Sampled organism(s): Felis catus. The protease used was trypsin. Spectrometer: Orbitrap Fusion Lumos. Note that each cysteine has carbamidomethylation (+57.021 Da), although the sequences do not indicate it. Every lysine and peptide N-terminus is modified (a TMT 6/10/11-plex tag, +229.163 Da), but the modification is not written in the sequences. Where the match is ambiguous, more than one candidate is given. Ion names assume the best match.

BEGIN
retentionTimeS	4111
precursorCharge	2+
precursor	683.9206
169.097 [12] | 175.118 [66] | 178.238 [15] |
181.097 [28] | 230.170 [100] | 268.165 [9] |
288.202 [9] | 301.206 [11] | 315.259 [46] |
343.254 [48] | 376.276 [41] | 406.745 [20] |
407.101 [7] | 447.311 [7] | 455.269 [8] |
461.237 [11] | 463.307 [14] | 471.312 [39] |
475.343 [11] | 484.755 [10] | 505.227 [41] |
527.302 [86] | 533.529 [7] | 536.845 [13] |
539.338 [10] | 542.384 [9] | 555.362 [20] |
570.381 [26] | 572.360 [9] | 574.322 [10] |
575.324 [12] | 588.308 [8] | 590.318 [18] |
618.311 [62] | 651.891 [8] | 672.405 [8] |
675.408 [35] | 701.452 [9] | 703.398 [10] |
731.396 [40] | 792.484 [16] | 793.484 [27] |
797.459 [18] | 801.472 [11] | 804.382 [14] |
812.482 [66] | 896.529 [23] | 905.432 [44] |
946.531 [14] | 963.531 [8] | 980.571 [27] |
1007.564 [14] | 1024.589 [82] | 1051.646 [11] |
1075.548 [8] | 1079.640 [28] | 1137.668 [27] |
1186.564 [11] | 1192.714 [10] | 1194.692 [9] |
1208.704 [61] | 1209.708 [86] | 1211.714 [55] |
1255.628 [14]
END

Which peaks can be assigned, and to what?
m/z 175.118: y1 +R
m/z 288.202: y2 +L
m/z 555.362: y5 +PAV
m/z 797.459: y7 +NQ
m/z 896.529: y8 +V
m/z 1024.589: y9 +Q
m/z 343.254: b1 +I
m/z 471.312: b2 +Q
m/z 570.381: b3 +V
m/z 812.482: b5 +NQ
m/z 980.571: b7 +PA
m/z 1079.640: b8 +V
m/z 1192.714: b9 +L
m/z 1007.564: y9-NH3
m/z 315.259: a1
m/z 542.384: a3
m/z 1051.646: a8
m/z 675.408: parent-NH3^2
m/z 268.165: internal PAV
m/z 230.170: cleaved tag

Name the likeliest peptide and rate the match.
IQVNQPAVLR, 99%

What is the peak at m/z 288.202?
Assignment for m/z 288.202: y2, i.e. the last 2 residues (LR), charge 1+.